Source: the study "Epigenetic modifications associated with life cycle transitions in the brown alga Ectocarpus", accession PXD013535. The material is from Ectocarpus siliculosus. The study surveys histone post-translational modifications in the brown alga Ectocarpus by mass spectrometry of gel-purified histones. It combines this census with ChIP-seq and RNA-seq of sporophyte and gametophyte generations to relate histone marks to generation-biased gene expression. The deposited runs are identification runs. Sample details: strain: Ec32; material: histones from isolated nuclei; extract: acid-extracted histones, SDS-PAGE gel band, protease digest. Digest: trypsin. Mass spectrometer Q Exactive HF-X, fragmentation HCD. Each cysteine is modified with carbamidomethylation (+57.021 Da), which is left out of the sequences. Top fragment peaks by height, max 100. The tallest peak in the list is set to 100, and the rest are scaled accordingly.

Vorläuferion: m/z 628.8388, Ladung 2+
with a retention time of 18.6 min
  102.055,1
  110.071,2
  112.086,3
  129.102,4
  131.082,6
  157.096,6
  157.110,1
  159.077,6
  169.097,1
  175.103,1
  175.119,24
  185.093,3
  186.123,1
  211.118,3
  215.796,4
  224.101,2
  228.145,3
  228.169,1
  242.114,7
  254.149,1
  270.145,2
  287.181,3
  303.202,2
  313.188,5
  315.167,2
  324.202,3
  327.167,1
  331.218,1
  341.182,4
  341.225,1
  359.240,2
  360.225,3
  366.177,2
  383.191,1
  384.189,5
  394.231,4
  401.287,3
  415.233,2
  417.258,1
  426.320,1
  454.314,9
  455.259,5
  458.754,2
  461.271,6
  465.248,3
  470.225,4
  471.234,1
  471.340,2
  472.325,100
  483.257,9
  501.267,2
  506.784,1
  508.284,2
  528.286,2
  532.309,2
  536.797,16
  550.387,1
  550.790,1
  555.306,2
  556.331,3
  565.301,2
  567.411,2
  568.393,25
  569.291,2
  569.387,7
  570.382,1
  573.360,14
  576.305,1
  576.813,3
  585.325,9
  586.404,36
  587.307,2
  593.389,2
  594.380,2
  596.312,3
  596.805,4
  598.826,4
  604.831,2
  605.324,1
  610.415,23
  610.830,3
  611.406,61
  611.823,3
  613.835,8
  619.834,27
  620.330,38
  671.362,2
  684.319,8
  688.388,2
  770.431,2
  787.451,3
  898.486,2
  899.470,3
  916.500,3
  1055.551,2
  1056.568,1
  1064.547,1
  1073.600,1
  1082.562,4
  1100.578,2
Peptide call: SPGVEVDNKRR
Probability correct: 0.99
Formula: C51H89N19O18
Precursor error: -0.2 ppm
Cleavages seen: 9 of 10
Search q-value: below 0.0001
Protein: MRPL25 domain-containing protein (Esi_0058_0050, D7G4S4)
Order not fixed by the main ion series: N8-K9
Peaks accounted for: 175.119 = y1 | 331.218 = y2 | 573.360 = y4 | 688.388 = y5 | 787.451 = y6 | 394.231 = y6++ | 916.500 = y7 | 458.754 = y7++ | 508.284 = y8++ | 536.797 = y9++ | 585.325 = y10++ | 185.093 = b2 | 242.114 = b3 | 341.182 = b4 | 470.225 = b5 | 569.291 = b6 | 684.319 = b7 | 1082.562 = b10 | 157.110 = y1-H2O | 556.331 = y4-NH3 | 671.362 = y5-NH3 | 770.431 = y6-NH3 | 898.486 = y7-H2O | 899.470 = y7-NH3 | 1055.551 = y9-NH3 | 528.286 = y9-NH3++ | 576.813 = y10-NH3++ | 224.101 = b3-H2O | 1064.547 = b10-H2O | 157.096 = a2 | 313.188 = a4 | 619.834 = parent-H2O++ | 620.330 = parent-NH3++ | 254.149 = int. PGV | 383.191 = int. PGVE | 102.055 = imm. E | 112.086 = imm. R-NH3